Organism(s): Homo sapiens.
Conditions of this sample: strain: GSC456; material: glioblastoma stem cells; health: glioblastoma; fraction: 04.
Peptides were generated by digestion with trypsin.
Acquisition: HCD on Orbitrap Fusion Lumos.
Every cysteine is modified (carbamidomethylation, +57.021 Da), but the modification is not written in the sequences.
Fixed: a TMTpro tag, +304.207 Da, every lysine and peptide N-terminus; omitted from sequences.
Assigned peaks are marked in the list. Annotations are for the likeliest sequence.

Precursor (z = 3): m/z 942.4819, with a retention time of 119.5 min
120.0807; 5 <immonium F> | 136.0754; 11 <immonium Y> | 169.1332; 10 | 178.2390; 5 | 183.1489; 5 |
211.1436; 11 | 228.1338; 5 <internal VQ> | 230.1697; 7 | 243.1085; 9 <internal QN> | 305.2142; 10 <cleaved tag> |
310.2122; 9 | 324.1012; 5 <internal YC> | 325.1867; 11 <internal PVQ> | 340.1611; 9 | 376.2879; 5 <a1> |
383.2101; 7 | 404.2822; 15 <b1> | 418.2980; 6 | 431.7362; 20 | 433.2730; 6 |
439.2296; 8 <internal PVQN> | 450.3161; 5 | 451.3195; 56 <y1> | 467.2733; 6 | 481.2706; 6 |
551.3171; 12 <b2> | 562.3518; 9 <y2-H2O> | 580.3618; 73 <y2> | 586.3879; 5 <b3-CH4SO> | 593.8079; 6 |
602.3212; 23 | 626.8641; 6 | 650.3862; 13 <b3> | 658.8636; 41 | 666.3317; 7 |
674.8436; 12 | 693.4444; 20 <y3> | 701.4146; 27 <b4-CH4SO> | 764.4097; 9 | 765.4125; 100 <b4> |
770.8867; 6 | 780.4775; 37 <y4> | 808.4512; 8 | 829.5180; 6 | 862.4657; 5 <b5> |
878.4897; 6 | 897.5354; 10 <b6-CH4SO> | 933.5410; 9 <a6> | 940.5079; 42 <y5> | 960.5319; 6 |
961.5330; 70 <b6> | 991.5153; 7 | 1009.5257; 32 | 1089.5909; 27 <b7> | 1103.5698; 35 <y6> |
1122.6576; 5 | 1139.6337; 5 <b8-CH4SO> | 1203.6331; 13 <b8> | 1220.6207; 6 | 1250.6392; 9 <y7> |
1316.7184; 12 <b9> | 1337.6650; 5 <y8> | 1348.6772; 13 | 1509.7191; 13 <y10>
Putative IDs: {"VM[Oxidation]VDPVQNLGDSFYCSIEK": "high, 99%"}
PTMs: oxidation on M2
Elemental formula: C112[13C]14H199N25[15N]4O39S2
Calculated mass: 2824.4272 Da
Matched intensity: 69%
Bonds covered: 17 of 18
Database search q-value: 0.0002
Protein match: FRAS1-related extracellular matrix protein 2 (FREM2, Q5SZK8)
Taxon: Homo sapiens
Measured neutral mass: 2824.424 Da
Order not shown by the fragments: G10-D11